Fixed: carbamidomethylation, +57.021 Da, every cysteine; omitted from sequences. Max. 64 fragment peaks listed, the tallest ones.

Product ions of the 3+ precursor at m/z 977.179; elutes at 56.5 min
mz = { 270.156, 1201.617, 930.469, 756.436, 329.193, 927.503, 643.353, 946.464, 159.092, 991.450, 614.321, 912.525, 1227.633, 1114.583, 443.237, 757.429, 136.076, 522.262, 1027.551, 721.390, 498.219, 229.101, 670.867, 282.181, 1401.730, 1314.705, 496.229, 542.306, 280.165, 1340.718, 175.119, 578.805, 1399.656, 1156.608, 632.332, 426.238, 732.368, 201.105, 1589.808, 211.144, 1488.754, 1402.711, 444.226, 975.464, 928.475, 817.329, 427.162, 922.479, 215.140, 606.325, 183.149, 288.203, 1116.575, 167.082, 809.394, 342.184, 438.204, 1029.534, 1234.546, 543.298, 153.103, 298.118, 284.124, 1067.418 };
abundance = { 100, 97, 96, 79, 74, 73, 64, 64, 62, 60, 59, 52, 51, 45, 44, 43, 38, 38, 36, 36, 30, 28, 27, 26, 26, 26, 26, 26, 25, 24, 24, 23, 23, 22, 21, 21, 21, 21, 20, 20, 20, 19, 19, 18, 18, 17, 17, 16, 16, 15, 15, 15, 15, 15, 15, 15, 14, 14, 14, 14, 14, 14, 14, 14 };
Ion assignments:
175.119 y1+ +R
329.193 y3+ +GP
443.237 y4+ +N
542.306 y5+ +V
643.353 y6+ +T
756.436 y7+ +L
912.525 y9+ +GV
1027.551 y10+ +D
1114.583 y11+ +S
1201.617 y12+ +S
1314.705 y13+ +L
1401.730 y14+ +S
1488.754 y15+ +S
1589.808 y16+ +T
732.368 b6+
946.464 b8+ +VD
522.262 b9++ +P
1156.608 b10+ +L
578.805 b10++
1227.633 b11+ +A
614.321 b11++
1340.718 b12+ +I
670.867 b12++
721.390 b13++ +T
183.149 int(PL-CO)
211.144 int(PL)
215.140 int(IT)
282.181 int(PLA)
136.076 Y immonium
Peptide candidates:
1. YRIP[Oxidation]ADVDPLAITSSLSSDGVLTVNGPR (prob. 0.65)

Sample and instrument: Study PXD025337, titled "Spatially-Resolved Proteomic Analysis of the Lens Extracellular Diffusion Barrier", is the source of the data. The sample was prepared from Bos taurus. The digesting enzyme was trypsin. Mass spectrometer: Q Exactive Plus. Fragmentation method: HCD.